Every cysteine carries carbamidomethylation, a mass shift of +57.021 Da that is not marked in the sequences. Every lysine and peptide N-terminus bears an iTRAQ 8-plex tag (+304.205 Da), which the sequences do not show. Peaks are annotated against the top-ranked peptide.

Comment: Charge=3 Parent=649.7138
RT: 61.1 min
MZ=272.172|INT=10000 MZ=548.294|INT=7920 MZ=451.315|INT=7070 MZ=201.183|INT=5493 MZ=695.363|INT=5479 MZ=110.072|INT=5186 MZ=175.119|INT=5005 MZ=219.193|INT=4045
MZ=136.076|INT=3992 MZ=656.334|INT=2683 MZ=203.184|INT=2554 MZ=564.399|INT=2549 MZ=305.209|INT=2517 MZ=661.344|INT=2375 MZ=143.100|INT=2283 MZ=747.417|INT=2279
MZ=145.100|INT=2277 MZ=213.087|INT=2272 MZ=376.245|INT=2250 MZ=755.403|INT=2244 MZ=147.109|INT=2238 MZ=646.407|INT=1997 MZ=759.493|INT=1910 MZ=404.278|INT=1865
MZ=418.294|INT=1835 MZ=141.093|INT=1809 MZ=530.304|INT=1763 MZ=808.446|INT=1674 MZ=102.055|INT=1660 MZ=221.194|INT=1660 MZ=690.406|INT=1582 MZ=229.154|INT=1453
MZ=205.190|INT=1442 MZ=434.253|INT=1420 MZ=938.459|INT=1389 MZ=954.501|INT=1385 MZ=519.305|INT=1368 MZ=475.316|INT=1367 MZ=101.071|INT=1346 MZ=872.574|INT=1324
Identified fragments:
451.32,y1 +K
564.40,y2 +L
656.33,b3 +YGM
755.40,b4 +V
954.50,b6 +AQ
101.07,immonium Q
136.08,immonium Y
305.21,intact tag
What it could be:
1. YGMVAQVTQTLK [60%]

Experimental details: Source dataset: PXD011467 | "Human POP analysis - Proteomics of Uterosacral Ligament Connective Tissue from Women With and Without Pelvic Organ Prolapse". Origin (species): Homo sapiens. Sample details: material: uterosacral ligament connective tissue. Proteins were proteolysed with trypsin. Data acquired on Q Exactive.